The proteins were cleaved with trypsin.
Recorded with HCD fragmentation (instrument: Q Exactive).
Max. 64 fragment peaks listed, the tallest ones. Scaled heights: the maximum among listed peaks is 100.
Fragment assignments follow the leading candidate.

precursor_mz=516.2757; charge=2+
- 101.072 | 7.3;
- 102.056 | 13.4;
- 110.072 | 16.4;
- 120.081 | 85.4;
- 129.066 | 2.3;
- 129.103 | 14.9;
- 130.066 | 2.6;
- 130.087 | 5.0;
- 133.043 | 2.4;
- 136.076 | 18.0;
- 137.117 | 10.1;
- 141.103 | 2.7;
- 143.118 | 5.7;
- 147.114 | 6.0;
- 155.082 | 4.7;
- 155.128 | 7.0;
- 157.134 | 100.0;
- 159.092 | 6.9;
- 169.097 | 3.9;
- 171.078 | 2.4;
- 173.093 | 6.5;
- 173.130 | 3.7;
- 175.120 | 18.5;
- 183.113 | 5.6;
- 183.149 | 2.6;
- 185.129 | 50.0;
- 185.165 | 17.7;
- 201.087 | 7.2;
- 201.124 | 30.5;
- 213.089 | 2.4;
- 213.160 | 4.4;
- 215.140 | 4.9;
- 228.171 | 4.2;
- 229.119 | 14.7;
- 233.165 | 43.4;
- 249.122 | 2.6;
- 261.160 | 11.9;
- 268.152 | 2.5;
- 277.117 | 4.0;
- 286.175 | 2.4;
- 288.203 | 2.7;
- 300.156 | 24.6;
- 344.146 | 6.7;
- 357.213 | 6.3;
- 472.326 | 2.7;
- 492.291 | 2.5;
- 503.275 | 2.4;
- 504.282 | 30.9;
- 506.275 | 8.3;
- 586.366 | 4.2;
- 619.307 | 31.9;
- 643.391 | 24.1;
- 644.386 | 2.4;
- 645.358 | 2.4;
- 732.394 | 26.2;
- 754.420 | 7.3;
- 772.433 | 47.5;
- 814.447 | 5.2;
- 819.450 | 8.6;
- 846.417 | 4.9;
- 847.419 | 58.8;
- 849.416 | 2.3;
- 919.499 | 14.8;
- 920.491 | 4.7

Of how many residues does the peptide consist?
Peptide length = 9 residues.

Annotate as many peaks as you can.
imm. F	120.081
int(AT-H2O)	155.082
a2	157.134
int(AT)	173.093
b2	185.129
int(LD-CO)	201.124
int(LD)	229.119
y2	286.175
b3	300.156
int(DID)	344.146
y3	357.213
y4	504.282
y5	619.307
y6	732.394
b8	847.419

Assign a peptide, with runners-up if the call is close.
{"ALDIDFATR(+10.01)": "99%"}

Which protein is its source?
Retinol-binding protein 2 (RBP2, P50120, Homo sapiens), residues 23 to 31.